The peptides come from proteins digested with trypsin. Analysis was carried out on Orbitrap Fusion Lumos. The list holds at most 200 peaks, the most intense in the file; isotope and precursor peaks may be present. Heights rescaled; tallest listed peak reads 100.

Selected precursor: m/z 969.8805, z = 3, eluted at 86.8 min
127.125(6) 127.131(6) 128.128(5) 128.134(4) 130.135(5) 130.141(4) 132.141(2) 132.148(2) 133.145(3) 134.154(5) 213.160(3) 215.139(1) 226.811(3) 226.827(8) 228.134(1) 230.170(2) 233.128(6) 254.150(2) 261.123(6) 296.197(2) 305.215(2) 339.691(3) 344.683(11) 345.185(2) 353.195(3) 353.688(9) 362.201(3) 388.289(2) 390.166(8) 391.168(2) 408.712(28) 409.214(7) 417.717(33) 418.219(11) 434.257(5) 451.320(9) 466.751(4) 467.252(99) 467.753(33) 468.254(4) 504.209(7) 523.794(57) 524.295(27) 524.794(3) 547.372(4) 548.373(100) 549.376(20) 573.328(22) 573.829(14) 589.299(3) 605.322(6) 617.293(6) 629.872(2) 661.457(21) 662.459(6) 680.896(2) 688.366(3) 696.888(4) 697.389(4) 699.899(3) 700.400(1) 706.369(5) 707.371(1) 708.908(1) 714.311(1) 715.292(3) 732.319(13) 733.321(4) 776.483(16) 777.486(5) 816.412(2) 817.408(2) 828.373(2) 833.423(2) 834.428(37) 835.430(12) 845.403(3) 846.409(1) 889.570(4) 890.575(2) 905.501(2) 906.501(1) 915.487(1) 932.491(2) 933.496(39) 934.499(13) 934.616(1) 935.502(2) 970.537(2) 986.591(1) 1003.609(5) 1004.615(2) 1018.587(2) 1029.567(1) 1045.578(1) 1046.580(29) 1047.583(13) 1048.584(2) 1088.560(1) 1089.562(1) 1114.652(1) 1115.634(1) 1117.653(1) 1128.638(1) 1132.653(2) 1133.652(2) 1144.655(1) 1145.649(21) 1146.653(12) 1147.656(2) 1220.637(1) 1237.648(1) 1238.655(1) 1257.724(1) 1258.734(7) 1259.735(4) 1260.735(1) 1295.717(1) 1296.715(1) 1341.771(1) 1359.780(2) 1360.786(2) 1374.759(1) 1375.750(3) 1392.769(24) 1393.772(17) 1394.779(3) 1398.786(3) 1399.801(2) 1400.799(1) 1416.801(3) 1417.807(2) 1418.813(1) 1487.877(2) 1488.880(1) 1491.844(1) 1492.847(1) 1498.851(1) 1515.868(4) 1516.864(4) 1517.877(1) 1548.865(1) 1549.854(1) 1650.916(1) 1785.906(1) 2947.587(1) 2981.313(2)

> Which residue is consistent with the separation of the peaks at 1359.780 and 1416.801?
The gap is 57.021, which matches glycine (G), residue mass 57.021.

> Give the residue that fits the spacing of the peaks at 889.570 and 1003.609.
Taking the difference yields 114.039, in agreement with asparagine (N), residue mass 114.043.

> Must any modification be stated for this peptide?
Yes, report a TMTpro tag on the N-terminus and a TMTpro tag on K22.

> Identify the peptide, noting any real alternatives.
- [+304.2071]-EGGGTQVLVLTGVPYENLDLPK[+304.2071], 0.99

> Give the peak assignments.
* 451.32 = y1 +K[+304.2071]
* 548.37 = y2 +P
* 661.46 = y3 +L
* 776.48 = y4 +D
* 889.57 = y5 +L
* 1003.61 = y6 +N
* 1132.65 = y7 +E
* 1295.72 = y8 +Y
* 1392.77 = y9 +P
* 696.89 = y9²⁺
* 1491.84 = y10 +V
* 1548.87 = y11 +G
* 434.26 = b1 +[+304.2071]-E
* 605.32 = b4 +GGG
* 706.37 = b5 +T
* 834.43 = b6 +Q
* 933.50 = b7 +V
* 1046.58 = b8 +L
* 1145.65 = b9 +V
* 1258.73 = b10 +L
* 1359.78 = b11 +T
* 1416.80 = b12 +G
* 1515.87 = b13 +V
* 986.59 = y6-NH3
* 1114.65 = y7-H2O
* 1115.63 = y7-NH3
* 1374.76 = y9-H2O
* 1375.75 = y9-NH3
* 816.41 = b6-H2O
* 817.41 = b6-NH3
* 915.49 = b7-H2O
* 1341.77 = b11-H2O
* 1398.79 = b12-H2O
* 1498.85 = b13-NH3
* 905.50 = a7
* 1018.59 = a8
* 1117.65 = a9
* 1487.88 = a13
* 213.16 = internal-VL
* 215.14 = internal-LT
* 228.13 = internal-QV
* 233.13 = internal-PY-CO
* 254.15 = internal-GVP
* 261.12 = internal-PY
* 390.17 = internal-PYE
* 504.21 = internal-PYEN
* 617.29 = internal-PYENL
* 732.32 = internal-PYENLD
* 305.22 = cleaved tag
* 127.13 = reporter ion
* 127.13 = reporter ion
* 128.13 = reporter ion
* 128.13 = reporter ion
* 130.14 = reporter ion
* 130.14 = reporter ion
* 132.14 = reporter ion
* 132.15 = reporter ion
* 133.15 = reporter ion
* 134.15 = reporter ion
* 391.17 = internal-PYE 13C
* 549.38 = y2 13C
* 662.46 = y3 13C
* 697.39 = y9²⁺ 13C
* 707.37 = b5 13C
* 733.32 = internal-PYENLD 13C
* 777.49 = y4 13C
* 835.43 = b6 13C
* 890.58 = y5 13C
* 906.50 = a7 13C
* 934.50 = b7 13C
* 935.50 = b7 13C2
* 1004.62 = y6 13C
* 1047.58 = b8 13C
* 1048.58 = b8 13C2
* 1133.65 = y7 13C
* 1146.65 = b9 13C
* 1147.66 = b9 13C2
* 1259.74 = b10 13C
* 1260.74 = b10 13C2
* 1296.72 = y8 13C
* 1360.79 = b11 13C
* 1393.77 = y9 13C
* 1394.78 = y9 13C2
* 1399.80 = b12-H2O 13C
* 1400.80 = b12-H2O 13C2
* 1417.81 = b12 13C
* 1418.81 = b12 13C2
* 1488.88 = a13 13C
* 1492.85 = y10 13C
* 1516.86 = b13 13C
* 1517.88 = b13 13C2

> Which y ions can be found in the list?
y1, y2, y3, y4, y5, y6, y7, y8, y9, y10 and y11.

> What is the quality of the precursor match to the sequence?
The computed m/z is 969.8823; the error is therefore -1.8 ppm.